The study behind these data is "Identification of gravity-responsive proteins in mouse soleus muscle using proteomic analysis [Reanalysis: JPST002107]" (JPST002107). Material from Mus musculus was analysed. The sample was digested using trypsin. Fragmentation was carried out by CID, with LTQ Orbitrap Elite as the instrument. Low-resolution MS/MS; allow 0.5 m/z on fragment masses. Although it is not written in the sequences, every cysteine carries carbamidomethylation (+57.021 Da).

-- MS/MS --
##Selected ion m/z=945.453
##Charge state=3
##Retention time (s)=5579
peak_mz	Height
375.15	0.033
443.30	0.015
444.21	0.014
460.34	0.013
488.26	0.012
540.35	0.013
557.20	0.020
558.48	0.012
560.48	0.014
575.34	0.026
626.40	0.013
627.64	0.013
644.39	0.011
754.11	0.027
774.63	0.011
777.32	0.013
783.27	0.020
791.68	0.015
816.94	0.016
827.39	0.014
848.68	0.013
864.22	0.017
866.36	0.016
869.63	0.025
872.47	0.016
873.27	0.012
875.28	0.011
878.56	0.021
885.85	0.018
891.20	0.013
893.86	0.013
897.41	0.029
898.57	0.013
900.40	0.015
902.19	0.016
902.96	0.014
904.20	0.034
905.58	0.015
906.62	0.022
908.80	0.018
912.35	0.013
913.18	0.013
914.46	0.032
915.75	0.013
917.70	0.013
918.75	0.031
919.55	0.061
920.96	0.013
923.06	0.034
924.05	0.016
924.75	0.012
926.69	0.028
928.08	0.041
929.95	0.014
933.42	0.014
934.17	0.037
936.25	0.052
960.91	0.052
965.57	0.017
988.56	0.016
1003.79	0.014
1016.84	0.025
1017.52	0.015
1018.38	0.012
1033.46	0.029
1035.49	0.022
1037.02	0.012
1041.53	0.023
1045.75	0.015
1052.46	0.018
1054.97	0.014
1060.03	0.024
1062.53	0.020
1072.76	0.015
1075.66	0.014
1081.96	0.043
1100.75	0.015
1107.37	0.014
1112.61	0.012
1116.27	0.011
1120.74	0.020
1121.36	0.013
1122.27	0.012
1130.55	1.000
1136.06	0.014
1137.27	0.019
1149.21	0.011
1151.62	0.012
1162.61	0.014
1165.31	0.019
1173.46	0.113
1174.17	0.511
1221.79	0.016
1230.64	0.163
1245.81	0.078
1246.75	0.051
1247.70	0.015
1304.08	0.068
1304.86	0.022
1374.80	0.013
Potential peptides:
1. LNFLSPELPAVAEFSTN(deam)ETMGHSADR | 40%
Neutral mass: 2833.337 Da
Annotated peaks:
mz,ion
375.15,b3
575.34,b5
754.11,y21^3
897.41,b8-17
898.57,b8-17+i
914.46,b8
960.91,y18^2
1081.96,y20^2
1130.55,y21^2
1174.17,y22^2
1230.64,y23^2
1304.08,y24^2